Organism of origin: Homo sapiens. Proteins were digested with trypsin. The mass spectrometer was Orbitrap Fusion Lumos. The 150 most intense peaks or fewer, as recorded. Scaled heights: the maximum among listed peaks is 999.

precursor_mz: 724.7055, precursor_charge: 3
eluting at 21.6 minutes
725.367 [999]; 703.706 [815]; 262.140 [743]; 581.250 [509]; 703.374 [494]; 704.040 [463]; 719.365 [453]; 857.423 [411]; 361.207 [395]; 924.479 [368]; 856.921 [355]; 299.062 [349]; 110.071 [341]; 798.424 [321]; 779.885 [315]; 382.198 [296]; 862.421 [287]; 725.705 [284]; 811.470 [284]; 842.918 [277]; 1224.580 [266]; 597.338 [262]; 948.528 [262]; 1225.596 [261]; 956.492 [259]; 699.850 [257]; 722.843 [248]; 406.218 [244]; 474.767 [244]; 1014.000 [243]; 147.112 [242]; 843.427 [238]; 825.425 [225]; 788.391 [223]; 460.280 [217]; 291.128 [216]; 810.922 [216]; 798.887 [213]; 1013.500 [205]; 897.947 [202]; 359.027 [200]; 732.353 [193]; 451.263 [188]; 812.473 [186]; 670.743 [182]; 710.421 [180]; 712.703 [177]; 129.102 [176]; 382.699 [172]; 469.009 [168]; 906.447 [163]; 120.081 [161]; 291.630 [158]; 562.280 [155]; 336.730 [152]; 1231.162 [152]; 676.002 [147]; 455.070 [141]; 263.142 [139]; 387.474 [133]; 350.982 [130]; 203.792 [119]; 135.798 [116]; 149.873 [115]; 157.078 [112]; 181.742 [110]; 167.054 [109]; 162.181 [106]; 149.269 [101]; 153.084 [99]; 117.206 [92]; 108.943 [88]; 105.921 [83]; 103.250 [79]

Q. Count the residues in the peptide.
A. Its length is 18 residues.

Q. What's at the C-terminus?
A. The residue is lysine (K).

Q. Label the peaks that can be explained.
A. 147.112 [y1 +K], 262.140 [y2 +D], 361.207 [y3 +V], 460.280 [y4 +V], 597.338 [y5 +H], 710.421 [y6 +I], 811.470 [y7 +T], 948.528 [y8 +H], 474.767 [y8^2+], 581.250 [b4], 291.128 [b4^2+], 862.421 [b7 +PLA], 1224.580 [b10 +FSQ], 788.391 [b13^2+ +HTI], 856.921 [b14^2+ +H], 906.447 [b15^2+ +V], 1013.500 [b17^2+ +VD], 129.102 [y1-H2O], 798.424 [b7-CH4SO], 722.843 [b12-H2O^2+], 779.885 [b13-NH3^2+], 897.947 [b15-NH3^2+], 406.218 [a3], 703.374 [prec-CH4SO^3+], 451.263 [internal TIHV], 110.071 [imm(H)], 120.081 [imm(F)], 263.142 [y2 isotope], 291.630 [b4^2+ isotope], 703.706 [prec-CH4SO^3+ isotope], 704.040 [prec-CH4SO^3+ 2nd isotope], 812.473 [y7 isotope], 857.423 [b14^2+ isotope], 1014.000 [b17^2+ isotope]

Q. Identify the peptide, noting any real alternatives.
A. RNYM[Oxidation]PLAFSQHTIHVVDK (near certain)

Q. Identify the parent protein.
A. Isoform 3 of Dynactin subunit 4 (DCTN4, Q9UJW0-3), residues 171 to 188.

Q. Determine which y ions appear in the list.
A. y1, y2, y3, y4, y5, y6, y7 and y8.